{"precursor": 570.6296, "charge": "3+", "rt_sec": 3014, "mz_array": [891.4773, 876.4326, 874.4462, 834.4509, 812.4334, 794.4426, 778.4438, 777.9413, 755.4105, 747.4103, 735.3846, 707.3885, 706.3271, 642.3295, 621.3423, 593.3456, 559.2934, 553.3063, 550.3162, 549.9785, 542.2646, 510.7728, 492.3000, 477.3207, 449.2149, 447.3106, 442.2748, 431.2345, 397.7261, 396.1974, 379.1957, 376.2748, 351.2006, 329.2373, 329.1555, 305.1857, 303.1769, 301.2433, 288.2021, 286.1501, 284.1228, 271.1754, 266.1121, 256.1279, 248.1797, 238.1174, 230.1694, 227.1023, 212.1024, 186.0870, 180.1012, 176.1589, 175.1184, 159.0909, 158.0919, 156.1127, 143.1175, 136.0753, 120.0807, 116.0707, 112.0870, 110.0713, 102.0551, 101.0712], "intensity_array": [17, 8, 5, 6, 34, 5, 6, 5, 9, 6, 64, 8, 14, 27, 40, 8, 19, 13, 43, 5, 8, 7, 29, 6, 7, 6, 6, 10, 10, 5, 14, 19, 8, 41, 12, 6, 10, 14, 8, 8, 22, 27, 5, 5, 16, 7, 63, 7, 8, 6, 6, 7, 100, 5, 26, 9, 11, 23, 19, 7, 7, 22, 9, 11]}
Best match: [+229.1629]-VYENVGLM[+15.9949]QQQR
Confidence: 0.99
Modified residues: a TMT 6/10/11-plex tag on the N-terminus and oxidation on M8; Formula: C70[13C]4H121N20[15N]O23S; Calculated mass: 1708.8769 Da; Cleavages seen: 11 of 11; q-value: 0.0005; Species: Mus musculus; Order taken from the database: none
Peak identities: 175.1184: y1 | 303.1769: y2 | 431.2345: y3 | 559.2934: y4 | 706.3271: y5 | 876.4326: y7 | 329.2373: b1 | 492.3000: b2 | 621.3423: b3 | 735.3846: b4 | 834.4509: b5 | 891.4773: b6 | 158.0919: y1-NH3 | 286.1501: y2-NH3 | 542.2646: y4-NH3 | 642.3295: y5-CH4SO | 755.4105: y6-CH4SO | 812.4334: y7-CH4SO | 874.4462: b6-NH3 | 301.2433: a1 | 593.3456: a3 | 707.3885: a4 | 101.0712: Q immonium | 102.0551: E immonium | 112.0870: R-NH3 immonium | 136.0753: Y immonium | 230.1694: cleaved tag

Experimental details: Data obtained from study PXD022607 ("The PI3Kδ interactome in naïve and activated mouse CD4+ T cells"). organism=Mus musculus. Conditions of this sample: material: CD4+ T cell blasts; extract: streptavidin affinity purification; mixed: p110δ-AviTag vs control pull-down, unstimulated vs TCR-stimulated. Proteolysis was carried out with trypsin. The instrument was Q Exactive Plus, and the fragmentation method was HCD.